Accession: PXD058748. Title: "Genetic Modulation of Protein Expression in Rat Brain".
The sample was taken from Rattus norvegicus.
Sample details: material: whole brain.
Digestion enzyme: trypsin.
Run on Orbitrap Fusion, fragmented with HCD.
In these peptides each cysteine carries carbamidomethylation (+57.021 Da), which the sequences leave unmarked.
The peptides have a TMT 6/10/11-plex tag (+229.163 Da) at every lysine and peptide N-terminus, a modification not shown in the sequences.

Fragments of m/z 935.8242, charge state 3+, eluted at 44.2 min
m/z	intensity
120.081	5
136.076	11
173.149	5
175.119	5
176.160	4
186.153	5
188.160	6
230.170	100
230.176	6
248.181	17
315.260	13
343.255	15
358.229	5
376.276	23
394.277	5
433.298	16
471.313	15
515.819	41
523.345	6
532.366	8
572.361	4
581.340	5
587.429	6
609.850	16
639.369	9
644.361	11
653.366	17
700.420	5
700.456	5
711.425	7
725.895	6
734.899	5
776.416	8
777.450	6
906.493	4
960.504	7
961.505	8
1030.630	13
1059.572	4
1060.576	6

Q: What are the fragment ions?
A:
m/z 376.276: y1 +K
m/z 433.298: y2 +G
m/z 532.366: y3 +V
m/z 777.450: y5 +NM
m/z 906.493: y6 +E
m/z 587.429: b1 +K
m/z 394.277: b3++ +VT
m/z 1030.630: b6 +AGD
m/z 515.819: b6++
m/z 581.340: b7++ +M
m/z 609.850: b8++ +G
m/z 653.366: b9++ +S
m/z 734.899: b10++ +Y
m/z 960.504: y7-NH3
m/z 1059.572: y8-NH3
m/z 644.361: b9-H2O++
m/z 725.895: b10-H2O++
m/z 776.416: b11-H2O++
m/z 136.076: immonium Y
m/z 230.170: intact tag
m/z 961.505: y7-NH3 13C

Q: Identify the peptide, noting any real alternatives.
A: {"KVTAGDMGSYTCVAENMVGK": "very strong"}

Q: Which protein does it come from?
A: Roundabout homolog 1 (Robo1, O55005), residues 319 to 338; it is shared, with other genes numbering 1.